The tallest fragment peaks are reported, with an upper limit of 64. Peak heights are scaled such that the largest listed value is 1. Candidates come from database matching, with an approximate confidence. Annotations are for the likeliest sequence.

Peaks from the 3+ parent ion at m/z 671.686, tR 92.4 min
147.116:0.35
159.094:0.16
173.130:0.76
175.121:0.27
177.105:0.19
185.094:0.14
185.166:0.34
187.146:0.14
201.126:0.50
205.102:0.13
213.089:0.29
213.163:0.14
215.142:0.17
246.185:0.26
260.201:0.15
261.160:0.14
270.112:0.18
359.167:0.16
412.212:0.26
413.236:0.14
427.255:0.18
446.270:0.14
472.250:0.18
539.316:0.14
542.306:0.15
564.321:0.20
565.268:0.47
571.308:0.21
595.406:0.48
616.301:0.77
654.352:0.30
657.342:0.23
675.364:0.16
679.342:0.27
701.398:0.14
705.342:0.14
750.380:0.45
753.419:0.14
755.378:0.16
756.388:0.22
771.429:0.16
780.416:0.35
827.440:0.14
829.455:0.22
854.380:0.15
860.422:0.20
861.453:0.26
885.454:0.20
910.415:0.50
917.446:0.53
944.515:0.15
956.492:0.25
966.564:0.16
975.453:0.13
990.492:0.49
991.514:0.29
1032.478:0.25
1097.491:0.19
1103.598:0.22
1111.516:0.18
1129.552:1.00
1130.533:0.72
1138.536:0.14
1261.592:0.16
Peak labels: y1 +K (147.116); y5 (616.301); y7 +PF (860.422); y8 +G (917.446); y9 +D (1032.478); y10^2 +P (565.268); y18^2 (956.492); b2 +TV (201.126); b8 (771.429); y10-H2O (1111.516); y14-H2O^2 (755.378); b7-H2O (654.352); b8-H2O (753.419); a2 (173.130); internal-PDG (270.112)
Best hit: TVLTAADVLPDGPFPQDEK
Certainty: 90%
Formula: C90H141N21O31; Theoretical neutral mass: 2012.0102 Da; Intensity explained: 31%; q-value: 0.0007; Protein: Coiled-coil domain-containing protein 134 (CCDC134, Q9H6E4); Protein's organism: Homo sapiens; Precursor neutral mass: 2012.036 Da

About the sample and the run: The sample analysed here came from Homo sapiens. Experimental condition: strain: HK-2; material: cells. The protein sample was treated with trypsin for digestion. Fragmentation: HCD; instrument: Q Exactive.